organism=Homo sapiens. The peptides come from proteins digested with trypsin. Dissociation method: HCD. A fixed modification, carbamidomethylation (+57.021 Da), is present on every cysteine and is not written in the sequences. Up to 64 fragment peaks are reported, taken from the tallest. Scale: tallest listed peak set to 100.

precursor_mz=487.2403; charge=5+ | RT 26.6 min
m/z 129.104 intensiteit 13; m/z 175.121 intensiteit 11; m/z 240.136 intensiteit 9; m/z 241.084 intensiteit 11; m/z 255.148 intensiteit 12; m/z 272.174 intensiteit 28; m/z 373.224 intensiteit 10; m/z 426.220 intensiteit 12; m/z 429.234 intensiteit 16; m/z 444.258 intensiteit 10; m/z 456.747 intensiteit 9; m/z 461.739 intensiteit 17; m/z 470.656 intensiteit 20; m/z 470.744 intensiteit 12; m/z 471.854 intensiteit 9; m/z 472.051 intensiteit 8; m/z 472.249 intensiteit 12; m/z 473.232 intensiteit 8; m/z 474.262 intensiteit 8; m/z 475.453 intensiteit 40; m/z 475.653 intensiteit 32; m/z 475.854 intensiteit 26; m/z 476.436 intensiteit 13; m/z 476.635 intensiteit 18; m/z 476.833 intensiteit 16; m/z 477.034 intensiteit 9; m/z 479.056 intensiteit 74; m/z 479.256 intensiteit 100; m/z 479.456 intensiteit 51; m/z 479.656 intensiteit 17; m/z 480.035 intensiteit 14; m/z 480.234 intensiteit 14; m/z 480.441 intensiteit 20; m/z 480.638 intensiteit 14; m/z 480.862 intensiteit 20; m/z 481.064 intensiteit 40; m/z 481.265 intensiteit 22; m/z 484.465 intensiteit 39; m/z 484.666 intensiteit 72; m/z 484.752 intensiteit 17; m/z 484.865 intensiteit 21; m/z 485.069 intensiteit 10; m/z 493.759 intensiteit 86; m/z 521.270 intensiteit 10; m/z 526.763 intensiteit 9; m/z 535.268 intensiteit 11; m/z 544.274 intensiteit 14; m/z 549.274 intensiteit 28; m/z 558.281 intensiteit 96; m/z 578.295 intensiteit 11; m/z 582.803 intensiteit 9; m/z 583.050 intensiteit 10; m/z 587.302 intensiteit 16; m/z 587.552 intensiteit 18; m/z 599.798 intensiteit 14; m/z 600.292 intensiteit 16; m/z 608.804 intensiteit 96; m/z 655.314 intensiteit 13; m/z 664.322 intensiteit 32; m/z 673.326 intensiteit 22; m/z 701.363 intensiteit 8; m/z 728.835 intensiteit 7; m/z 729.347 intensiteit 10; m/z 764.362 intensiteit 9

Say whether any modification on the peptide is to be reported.
Modifications to report: none.

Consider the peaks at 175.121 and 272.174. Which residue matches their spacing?
Between the peaks lies a gap of 97.053, matching proline (P), for which the residue mass is 97.053.

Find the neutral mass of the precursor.
Applying (m/z − 1.00728) × 5 yields 2431.165 Da.

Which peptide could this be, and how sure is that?
EKDKIDGTAEETEEREQATPR (99%)

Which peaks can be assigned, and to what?
608.804 -> y10++, 558.281 -> y9++, 493.759 -> y8++, 664.322 -> y11-H2O++, 272.174 -> y2+, 549.274 -> y9-H2O++, 673.326 -> y11++, 484.752 -> y8-H2O++, 429.234 -> y7++, 600.292 -> y10-NH3++, 599.798 -> y10-H2O++, 544.274 -> b10++, 255.148 -> y2-NH3+, 470.744 -> b9-H2O++, 175.121 -> y1+, 535.268 -> b10-H2O++, 444.258 -> y4+, 373.224 -> y3+, 764.362 -> y13-H2O++, 240.136 -> b2-H2O+, 701.363 -> y6+

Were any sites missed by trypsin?
3, located after K2, K4 and R15.

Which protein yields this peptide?
Nuclear receptor corepressor 1 (NCOR1, O75376), residues 550 to 570.

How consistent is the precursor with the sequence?
From the calculated m/z, 487.2365, an error of +7.7 ppm follows.

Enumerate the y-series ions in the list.
y1, y2, y3, y4, y6, y7, y8, y9, y10 and y11.